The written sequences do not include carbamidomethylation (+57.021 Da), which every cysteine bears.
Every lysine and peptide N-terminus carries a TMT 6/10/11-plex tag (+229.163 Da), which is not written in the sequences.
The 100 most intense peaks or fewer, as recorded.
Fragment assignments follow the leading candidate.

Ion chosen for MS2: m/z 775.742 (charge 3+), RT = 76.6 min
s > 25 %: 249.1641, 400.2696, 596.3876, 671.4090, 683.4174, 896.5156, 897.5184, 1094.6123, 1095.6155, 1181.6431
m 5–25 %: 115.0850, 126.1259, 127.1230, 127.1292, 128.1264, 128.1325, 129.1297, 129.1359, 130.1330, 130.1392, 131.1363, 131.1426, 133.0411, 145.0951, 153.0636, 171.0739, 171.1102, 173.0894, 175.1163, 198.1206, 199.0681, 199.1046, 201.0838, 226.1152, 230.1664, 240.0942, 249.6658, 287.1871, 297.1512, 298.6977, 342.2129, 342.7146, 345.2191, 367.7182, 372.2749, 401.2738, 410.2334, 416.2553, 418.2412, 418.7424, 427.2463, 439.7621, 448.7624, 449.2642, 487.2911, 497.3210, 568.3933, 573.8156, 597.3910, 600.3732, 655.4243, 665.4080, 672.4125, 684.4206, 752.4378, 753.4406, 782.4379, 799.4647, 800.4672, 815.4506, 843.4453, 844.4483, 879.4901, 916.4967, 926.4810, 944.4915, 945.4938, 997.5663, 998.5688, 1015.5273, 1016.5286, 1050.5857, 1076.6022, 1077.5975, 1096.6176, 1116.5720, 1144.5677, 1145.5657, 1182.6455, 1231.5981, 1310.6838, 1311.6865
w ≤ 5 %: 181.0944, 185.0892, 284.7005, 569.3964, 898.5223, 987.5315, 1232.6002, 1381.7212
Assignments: y1 +R (175.1163), y3 +GI (345.2191), y4 +A (416.2553), y5 +A (487.2911), y6 +L (600.3732), y7 +A (671.4090), y8 +Q (799.4647), y9 +P (896.5156), y9^2+ (448.7624), y10 +T (997.5663), y11 +P (1094.6123), y12 +S (1181.6431), y13 +E (1310.6838), y14 +A (1381.7212), b1 +G (287.1871), b2 +L (400.2696), b3 +P (497.3210), b4 +V (596.3876), b5 +S (683.4174), b6 +C (843.4453), b7 +T (944.4915), b8 +A (1015.5273), b9 +E (1144.5677), b10 +S (1231.5981), y8-NH3 (782.4379), y9-NH3 (879.4901), y11-H2O (1076.6022), b5-H2O (665.4080), b7-H2O (926.4810), a2 (372.2749), a4 (568.3933), a5 (655.4243), a6 (815.4506), a7 (916.4967), a8 (987.5315), a9 (1116.5720), internal TA-CO (145.0951), internal GI (171.1102), internal TA (173.0894), internal PT-H2O (181.0944), internal SP (185.0892), internal PQ-CO (198.1206), internal PT (199.1046), internal AE (201.0838), internal PQ (226.1152), internal PQA (297.1512), internal PQAL (410.2334), immonium C(cam) (133.0411), tag ion (230.1664), tag reporter (126.1259), tag reporter (127.1230), tag reporter (127.1292), tag reporter (128.1264), tag reporter (128.1325), tag reporter (129.1297), tag reporter (129.1359), tag reporter (130.1330), tag reporter (130.1392), tag reporter (131.1363), tag reporter (131.1426), b2 isotope (401.2738), y9^2+ isotope (449.2642), a4 isotope (569.3964), b4 isotope (597.3910), y7 isotope (672.4125), b5 isotope (684.4206), y8 isotope (800.4672), b6 isotope (844.4483), y9 isotope (897.5184), y9 2nd isotope (898.5223), b7 isotope (945.4938), y10 isotope (998.5688), b8 isotope (1016.5286), y11-H2O isotope (1077.5975), y11 isotope (1095.6155), y11 2nd isotope (1096.6176), b9 isotope (1145.5657), y12 isotope (1182.6455), b10 isotope (1232.6002), y13 isotope (1311.6865)
Match: GLPVSCTAESPTPQALAAGIR - high, 99%
Calculated monoisotopic mass: 2324.2361 Da
Cleavages seen: 19 of 20
Protein's organism: Mus musculus
Residues the ladder does not order: G19-I20

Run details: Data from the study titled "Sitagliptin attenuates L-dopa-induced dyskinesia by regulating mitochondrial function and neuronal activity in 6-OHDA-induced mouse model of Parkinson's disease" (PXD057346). The sample was prepared from Mus musculus. The sample: run type: fraction series; material: striatum; mixed conditions: vehicle + L-dopa and sitagliptin + L-dopa; fraction: fraction 03. The digesting enzyme was trypsin. Mass spectrometer: Orbitrap Exploris 240. Fragmentation method: HCD.